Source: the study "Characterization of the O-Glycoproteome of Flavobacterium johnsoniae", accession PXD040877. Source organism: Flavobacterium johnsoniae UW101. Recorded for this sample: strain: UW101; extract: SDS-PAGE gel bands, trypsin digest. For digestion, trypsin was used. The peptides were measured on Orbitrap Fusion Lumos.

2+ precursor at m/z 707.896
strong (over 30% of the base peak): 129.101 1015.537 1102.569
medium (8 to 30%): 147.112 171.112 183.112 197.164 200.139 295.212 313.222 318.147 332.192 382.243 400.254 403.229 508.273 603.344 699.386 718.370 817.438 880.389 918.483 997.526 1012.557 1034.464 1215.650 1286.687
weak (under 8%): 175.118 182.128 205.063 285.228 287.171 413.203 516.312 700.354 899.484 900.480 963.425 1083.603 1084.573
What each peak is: 147.112 [y1] | 332.192 [y3] | 403.229 [y4] | 516.312 [y5] | 603.344 [y6] | 718.370 [y7] | 817.438 [y8] | 918.483 [y9] | 1015.537 [y10] | 508.273 [y10 2+] | 1102.569 [y11] | 1215.650 [y12] | 1286.687 [y13] | 200.139 [b2] | 313.222 [b3] | 400.254 [b4] | 899.484 [b9] | 1012.557 [b10] | 1083.603 [b11] | 129.101 [y1-H2O] | 700.354 [y7-H2O] | 900.480 [y9-H2O] | 997.526 [y10-H2O] | 182.128 [b2-H2O] | 183.112 [b2-NH3] | 295.212 [b3-H2O] | 382.243 [b4-H2O] | 285.228 [a3] | 699.386 [prec-NH3 2+] | 413.203 [int(PTVD)]
Best hit: KAISPTVDSIAGQK (0.99)
Chemical formula: C61H107N17O21; Calculated monoisotopic mass: 1413.7827 Da; Observed mass: 1413.777 Da